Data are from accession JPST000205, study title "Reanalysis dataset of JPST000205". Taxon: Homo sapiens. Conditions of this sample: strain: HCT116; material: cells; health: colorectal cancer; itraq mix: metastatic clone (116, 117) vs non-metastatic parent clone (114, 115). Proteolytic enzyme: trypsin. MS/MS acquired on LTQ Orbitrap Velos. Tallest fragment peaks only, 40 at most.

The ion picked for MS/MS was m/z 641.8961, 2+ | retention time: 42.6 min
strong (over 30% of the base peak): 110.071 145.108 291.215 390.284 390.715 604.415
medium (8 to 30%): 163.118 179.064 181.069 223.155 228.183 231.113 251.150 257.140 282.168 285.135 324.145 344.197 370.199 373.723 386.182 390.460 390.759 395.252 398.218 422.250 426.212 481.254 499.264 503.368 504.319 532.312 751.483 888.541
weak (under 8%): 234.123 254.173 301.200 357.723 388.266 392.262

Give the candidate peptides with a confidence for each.
[iTRAQ4plex]-HLHFTLVK[iTRAQ4plex] (confidence 0.99)

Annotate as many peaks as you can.
y1: 291.215
y2: 390.284
y3: 503.368
y4: 604.415
y5: 751.483
y6: 888.541
b1: 282.168
b2: 395.252
b3: 532.312
b5^2+: 390.715
a1: 254.173
a3: 504.319
int(LH-CO): 223.155
int(LH): 251.150
int(HF-CO): 257.140
int(HF): 285.135
int(HFT): 386.182
int(LHF): 398.218
int(LHFT): 499.264
H immonium: 110.071
intact tag: 145.108

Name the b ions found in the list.
b1, b2, b3 and b5.

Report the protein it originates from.
Glycogen phosphorylase, brain form (PYGB, P11216), residues 35 to 42 (other genes whose proteins hold it: 3).

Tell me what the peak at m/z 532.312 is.
What appears at m/z 532.312 is b3, namely the first 3 residues (HLH), charge 1+.

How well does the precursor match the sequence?
The theoretical value, m/z 641.8973, yields a relative error of -1.9 ppm.